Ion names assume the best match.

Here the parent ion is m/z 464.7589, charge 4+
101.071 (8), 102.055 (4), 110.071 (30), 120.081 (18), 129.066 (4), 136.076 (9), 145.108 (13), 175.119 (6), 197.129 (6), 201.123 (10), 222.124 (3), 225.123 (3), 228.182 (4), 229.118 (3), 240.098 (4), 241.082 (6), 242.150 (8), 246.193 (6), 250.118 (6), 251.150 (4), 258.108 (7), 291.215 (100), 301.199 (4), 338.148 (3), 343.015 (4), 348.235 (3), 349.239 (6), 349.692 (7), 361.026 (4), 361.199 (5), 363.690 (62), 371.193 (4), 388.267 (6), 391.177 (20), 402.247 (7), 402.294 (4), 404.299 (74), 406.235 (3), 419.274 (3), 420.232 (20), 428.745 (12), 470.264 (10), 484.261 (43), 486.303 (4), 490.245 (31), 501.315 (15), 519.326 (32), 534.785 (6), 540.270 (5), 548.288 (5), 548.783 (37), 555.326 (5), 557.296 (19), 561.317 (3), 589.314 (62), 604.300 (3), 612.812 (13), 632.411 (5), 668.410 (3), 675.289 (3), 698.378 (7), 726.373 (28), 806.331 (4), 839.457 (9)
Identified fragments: 291.215 = y1, 404.299 = y2, 519.326 = y3, 632.411 = y4, 391.177 = b2, 490.245 = b3, 589.314 = b4, 726.373 = b5, 363.690 = b5^2, 839.457 = b6, 420.232 = b6^2, 484.261 = b7^2, 548.783 = b8^2, 612.812 = b9^2, 501.315 = y3-H2O, 540.270 = b8-NH3^2, 604.300 = b9-NH3^2, 561.317 = a4, 698.378 = a5, 201.123 = internal-LD-CO, 229.118 = internal-LD, 240.098 = internal-QE-H2O, 242.150 = internal-LQ, 251.150 = internal-HL, 258.108 = internal-QE, 371.193 = internal-LQE, 470.264 = internal-QLDL, 101.071 = imm. Q, 102.055 = imm. E, 110.071 = imm. H, 145.108 = whole tag
Peptide matches: {"[iTRAQ4plex]-MDVVHLQEQLDLK[iTRAQ4plex]": "99%"}
Elemental formula: C76[13C]6H138N20[15N]2O24S
Calculated monoisotopic mass: 1855.0117 Da
Precursor mass error: -2.8 ppm
Backbone bonds with an ion: 11 of 12
Species: Mus musculus
Observed mass: 1855.006 Da

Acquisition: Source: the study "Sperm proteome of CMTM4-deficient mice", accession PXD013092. Source species: Mus musculus. Sample details: material: sperm; itraq mix: Cmtm4 knockout and wild type. Peptides were produced with trypsin as the protease. Data acquired on Q Exactive.